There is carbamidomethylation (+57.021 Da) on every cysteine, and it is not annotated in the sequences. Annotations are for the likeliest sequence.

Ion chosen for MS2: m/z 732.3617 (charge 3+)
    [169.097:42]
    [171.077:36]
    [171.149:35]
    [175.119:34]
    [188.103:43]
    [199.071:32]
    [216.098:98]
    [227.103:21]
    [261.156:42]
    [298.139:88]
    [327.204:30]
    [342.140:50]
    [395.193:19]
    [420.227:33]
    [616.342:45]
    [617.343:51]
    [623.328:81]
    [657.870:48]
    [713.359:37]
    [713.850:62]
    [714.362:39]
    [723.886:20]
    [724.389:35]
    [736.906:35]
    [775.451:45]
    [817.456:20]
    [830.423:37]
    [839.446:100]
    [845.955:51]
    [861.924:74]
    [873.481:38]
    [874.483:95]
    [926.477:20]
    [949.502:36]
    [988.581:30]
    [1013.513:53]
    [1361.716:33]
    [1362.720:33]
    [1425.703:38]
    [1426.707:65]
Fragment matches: 188.103 a2, 199.071 b2-NH3, 216.098 b2, 298.139 internal PAE, 342.140 b4-H2O, 395.193 internal PAEP, 420.227 y7 2+, 713.359 y13 2+, 724.389 y6-H2O, 775.451 y7-CH4SO, 839.446 y7, 861.924 y16 2+, 926.477 y8, 1013.513 y9, 1361.716 y13-CH4SO, 1362.720 y13-CH4SO 13C, 1425.703 y13, 1426.707 y13 13C
Proposed sequence: NTSGLPAEPESVSSPPTLHM[Oxidation]K
Confidence: probable
Elemental formula: C93H151N25O34S
Calculated monoisotopic mass: 2194.0576 Da
Error: +2.6 ppm
Neutral mass: 2194.063 Da
Stretches of unproven order: N1-T2, S3-L5, P6-E8, P9-V12, P15-K21

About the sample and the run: The sample was obtained from Homo sapiens. Digest: trypsin. Peptides were fragmented with HCD.